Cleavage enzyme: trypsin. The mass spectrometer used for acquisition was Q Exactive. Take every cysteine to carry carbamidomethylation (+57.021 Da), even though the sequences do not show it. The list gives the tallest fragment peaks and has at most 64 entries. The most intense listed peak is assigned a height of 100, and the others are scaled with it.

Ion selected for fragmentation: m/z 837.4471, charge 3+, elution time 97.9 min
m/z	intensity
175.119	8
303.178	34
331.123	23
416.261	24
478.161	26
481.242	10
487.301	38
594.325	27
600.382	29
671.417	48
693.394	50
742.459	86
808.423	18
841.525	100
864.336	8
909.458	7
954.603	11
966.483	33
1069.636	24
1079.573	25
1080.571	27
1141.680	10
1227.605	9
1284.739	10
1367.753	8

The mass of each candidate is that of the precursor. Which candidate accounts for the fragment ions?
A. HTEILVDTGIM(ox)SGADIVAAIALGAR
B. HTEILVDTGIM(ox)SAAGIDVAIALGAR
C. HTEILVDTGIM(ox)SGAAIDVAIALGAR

It's A: HTEILVDTGIM(ox)SGADIVAAIALGAR.

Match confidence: firm
Peaks accounted for:
- 841.525: y(9)
- 742.459: y(8)
- 693.394: b(6)
- 671.417: y(7)
- 487.301: y(5)
- 303.178: y(3)
- 966.483: b(9)
- 600.382: y(6)
- 1080.571: b(10) iso1
- 594.325: b(5)
- 1079.573: b(10)
- 416.261: y(4)
- 1069.636: y(11)
- 331.123: int SGAD
- 808.423: b(7)
- 954.603: y(10)
- 481.242: b(4)
- 1284.739: y(14)
- 1367.753: y(15)-CH4SO
- 175.119: y(1)
- 909.458: b(8)